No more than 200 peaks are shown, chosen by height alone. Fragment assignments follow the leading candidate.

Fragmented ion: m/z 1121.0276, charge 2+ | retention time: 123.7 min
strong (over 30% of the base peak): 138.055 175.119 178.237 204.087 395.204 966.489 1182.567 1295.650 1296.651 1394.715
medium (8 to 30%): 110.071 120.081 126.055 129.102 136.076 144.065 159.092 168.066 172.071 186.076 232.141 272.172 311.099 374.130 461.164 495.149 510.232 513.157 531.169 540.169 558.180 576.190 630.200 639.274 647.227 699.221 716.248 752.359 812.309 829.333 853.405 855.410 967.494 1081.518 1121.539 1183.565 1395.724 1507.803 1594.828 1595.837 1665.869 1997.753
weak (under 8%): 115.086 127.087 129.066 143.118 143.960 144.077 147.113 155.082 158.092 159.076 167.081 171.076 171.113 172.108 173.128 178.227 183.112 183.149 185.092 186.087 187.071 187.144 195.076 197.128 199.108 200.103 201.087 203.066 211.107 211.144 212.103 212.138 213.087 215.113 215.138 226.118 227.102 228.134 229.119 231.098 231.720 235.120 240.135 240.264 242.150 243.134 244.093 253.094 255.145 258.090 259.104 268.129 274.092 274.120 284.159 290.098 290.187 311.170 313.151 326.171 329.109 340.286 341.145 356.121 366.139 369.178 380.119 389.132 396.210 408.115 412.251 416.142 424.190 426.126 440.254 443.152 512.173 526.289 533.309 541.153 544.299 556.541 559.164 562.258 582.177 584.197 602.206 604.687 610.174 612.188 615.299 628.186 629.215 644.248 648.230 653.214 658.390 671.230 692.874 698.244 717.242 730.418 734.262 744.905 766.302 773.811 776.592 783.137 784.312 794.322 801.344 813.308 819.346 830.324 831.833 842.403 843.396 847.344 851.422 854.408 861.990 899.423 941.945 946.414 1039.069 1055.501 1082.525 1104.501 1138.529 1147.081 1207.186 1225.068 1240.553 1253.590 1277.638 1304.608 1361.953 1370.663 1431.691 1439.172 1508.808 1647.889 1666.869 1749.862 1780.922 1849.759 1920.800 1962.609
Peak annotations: 136.076 (imm(Y)), 144.077 (a2), 158.092 (y1-17), 159.076 (int(AS)), 172.071 (b2), 175.119 (y1), 187.071 (int(DA)), 187.144 (int(IT-28)), 197.128 (int(IT-18)), 203.066 (int(SD)), 215.113 (y2-17), 215.138 (int(IT)), 229.119 (int(DL)), 232.141 (y2), 243.134 (int(LE)), 259.104 (b3), 290.098 (int(SDS)), 356.121 (b4-18), 374.130 (b4), 389.132 (int(DSDA)), 395.204 (y3), 396.210 (y3 isotope), 443.152 (b5-18), 461.164 (b5), 510.232 (y4), 558.180 (b6-18), 576.190 (b6), 629.215 (b7-18), 639.274 (y5), 647.227 (b7), 648.230 (b7 isotope), 716.248 (b8-18), 734.262 (b8), 752.359 (y6), 819.346 (a9), 829.333 (b9-18), 847.344 (b9), 853.405 (y7), 854.408 (y7 isotope), 946.414 (b10), 966.489 (y8), 967.494 (y8 isotope), 1055.501 (y20-17^2), 1081.518 (y9), 1082.525 (y9 isotope), 1182.567 (y10), 1183.565 (y10 isotope), 1277.638 (y11-18), 1295.650 (y11), 1296.651 (y11 isotope), 1394.715 (y12), 1395.724 (y12 isotope), 1507.803 (y13), 1508.808 (y13 isotope), 1594.828 (y14), 1595.837 (y14 isotope), 1665.869 (y15), 1666.869 (y15 isotope)
Proposed peptide: [Carbamidomethyl]-GGSDSDASLVITDLTLEDYGR
Reliability: 40%
Neutral mass: 2240.041 Da

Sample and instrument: In terms of species, the sample is from Homo sapiens. Sample details: material: nucleus pulposus; treatment: ex vivo explant culture with heavy arginine and lysine in hypoxia (1% oxygen); time: 7 days; medium: arginine- and lysine-free alpha-MEM with 10% dialysed FBS, Arg6 and Lys4. The protease used was trypsin. Mass spectrometer Orbitrap Fusion Lumos, fragmentation HCD.